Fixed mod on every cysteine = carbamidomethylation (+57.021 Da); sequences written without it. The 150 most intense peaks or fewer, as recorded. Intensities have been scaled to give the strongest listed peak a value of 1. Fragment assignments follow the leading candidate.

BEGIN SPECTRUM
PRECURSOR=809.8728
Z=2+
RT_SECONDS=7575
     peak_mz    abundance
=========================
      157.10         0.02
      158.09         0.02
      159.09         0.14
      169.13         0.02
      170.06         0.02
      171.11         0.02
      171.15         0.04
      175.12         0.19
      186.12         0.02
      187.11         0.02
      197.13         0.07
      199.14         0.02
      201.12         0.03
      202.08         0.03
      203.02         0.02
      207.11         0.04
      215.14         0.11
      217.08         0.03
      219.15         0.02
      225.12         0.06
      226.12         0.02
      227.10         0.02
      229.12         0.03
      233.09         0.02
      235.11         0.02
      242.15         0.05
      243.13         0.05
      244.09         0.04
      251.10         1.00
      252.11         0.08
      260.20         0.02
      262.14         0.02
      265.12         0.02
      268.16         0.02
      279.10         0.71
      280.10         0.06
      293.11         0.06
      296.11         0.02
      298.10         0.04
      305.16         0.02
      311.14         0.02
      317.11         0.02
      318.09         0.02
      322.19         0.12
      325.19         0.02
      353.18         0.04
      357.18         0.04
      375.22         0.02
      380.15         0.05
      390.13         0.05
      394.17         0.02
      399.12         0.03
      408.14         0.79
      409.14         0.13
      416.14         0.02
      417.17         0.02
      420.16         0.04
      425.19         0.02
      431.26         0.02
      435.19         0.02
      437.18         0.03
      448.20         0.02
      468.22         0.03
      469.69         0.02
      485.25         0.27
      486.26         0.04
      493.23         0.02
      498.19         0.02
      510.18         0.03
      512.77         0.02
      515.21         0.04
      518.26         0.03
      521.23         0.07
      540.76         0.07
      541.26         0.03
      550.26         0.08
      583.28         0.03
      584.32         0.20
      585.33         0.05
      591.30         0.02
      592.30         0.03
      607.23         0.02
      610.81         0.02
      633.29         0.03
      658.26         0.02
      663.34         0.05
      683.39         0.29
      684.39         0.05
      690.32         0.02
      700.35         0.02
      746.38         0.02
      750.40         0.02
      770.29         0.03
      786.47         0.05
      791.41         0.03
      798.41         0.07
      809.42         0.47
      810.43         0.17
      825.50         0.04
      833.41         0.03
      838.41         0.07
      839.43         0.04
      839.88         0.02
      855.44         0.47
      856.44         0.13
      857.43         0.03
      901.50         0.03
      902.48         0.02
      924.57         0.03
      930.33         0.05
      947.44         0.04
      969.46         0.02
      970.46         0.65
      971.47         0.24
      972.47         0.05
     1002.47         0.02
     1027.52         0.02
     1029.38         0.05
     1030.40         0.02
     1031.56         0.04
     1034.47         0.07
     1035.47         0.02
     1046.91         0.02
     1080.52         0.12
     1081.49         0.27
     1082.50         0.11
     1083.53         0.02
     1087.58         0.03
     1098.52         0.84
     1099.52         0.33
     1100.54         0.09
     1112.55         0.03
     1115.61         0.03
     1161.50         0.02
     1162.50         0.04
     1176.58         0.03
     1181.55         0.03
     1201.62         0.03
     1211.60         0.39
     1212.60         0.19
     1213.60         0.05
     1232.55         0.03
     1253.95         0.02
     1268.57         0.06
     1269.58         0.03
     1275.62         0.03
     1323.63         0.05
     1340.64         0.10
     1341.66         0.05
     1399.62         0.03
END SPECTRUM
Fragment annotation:
m/z 175.12: y1
m/z 322.19: y2
m/z 485.25: y3
m/z 584.32: y4
m/z 683.39: y5
m/z 798.41: y6
m/z 855.44: y7
m/z 970.46: y8
m/z 1098.52: y9
m/z 1211.60: y10
m/z 1340.64: y11
m/z 279.10: b2
m/z 408.14: b3
m/z 521.23: b4
m/z 158.09: y1-NH3
m/z 305.16: y2-NH3
m/z 838.41: y7-NH3
m/z 1080.52: y9-H2O
m/z 1081.49: y9-NH3
m/z 540.76: y9-H2O++
m/z 390.13: b3-H2O
m/z 251.10: a2
m/z 380.15: a3
m/z 493.23: a4
m/z 171.15: VV-CO internal
m/z 199.14: VV internal
m/z 215.14: EI-CO internal
m/z 225.12: EI-H2O internal
m/z 242.15: IQ internal
m/z 243.13: EI internal
m/z 244.09: QD internal
m/z 265.12: YE-CO internal
m/z 293.11: YE internal
m/z 311.14: YF internal
m/z 357.18: IQD internal
m/z 252.11: a2 iso1
m/z 280.10: b2 iso1
m/z 409.14: b3 iso1
m/z 541.26: y9-H2O++ iso1
m/z 585.33: y4 iso1
m/z 684.39: y5 iso1
m/z 856.44: y7 iso1
m/z 971.47: y8 iso1
m/z 972.47: y8 iso2
m/z 1082.50: y9-NH3 iso1
m/z 1099.52: y9 iso1
m/z 1212.60: y10 iso1
m/z 1213.60: y10 iso2
Putative peptide: DYEIQDGDVVYFR
Certainty: 0.99
Mods: none; Formula: C73H103N17O25; Calculated monoisotopic mass: 1617.7311 Da; Precursor error: -0.0 ppm; Intensity explained: 71%; Bond coverage: 11 of 12; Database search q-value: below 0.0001; Protein: Ribosome-binding ATPase YchF (ychF, O66865); Measured neutral mass: 1617.731 Da

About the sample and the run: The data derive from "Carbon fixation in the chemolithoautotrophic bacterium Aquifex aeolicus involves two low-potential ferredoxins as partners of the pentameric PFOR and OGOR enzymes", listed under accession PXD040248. Taxonomy: Aquifex aeolicus. Conditions of this sample: strain: VF5; material: cells; medium: SME mineral medium with thiosulfate under H2/CO2; time: late exponential phase; extract: total protein extract (5% SDS), S-Trap digestion. The digestion used trypsin. Mass spectrometer Q Exactive, fragmentation HCD.